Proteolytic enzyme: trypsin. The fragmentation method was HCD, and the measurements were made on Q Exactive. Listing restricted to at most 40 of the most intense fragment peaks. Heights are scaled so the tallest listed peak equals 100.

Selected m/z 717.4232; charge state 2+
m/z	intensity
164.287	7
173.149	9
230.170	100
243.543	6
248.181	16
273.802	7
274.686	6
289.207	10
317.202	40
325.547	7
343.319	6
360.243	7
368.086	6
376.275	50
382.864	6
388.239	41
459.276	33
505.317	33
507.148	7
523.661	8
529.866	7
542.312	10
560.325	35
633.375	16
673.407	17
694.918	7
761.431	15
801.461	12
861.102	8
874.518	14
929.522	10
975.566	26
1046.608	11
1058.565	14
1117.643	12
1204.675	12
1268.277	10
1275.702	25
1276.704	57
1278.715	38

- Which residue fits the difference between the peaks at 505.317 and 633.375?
  Delta = 128.058; match: glutamine (Q) (residue mass 128.059).

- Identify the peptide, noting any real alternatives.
  (+229.16)-SAATLQQEK(+229.16) [99%]

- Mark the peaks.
  230.170: whole tag, 376.275: y1, 388.239: b2, 317.202: b1, 560.325: b4, 505.317: y2, 459.276: b3, 975.566: y6, 673.407: b5, 633.375: y3, 761.431: y4, 1058.565: b8, 874.518: y5, 1117.643: y8, 801.461: b6, 1046.608: y7, 929.522: b7, 542.312: b4-18, 289.207: a1, 360.243: a2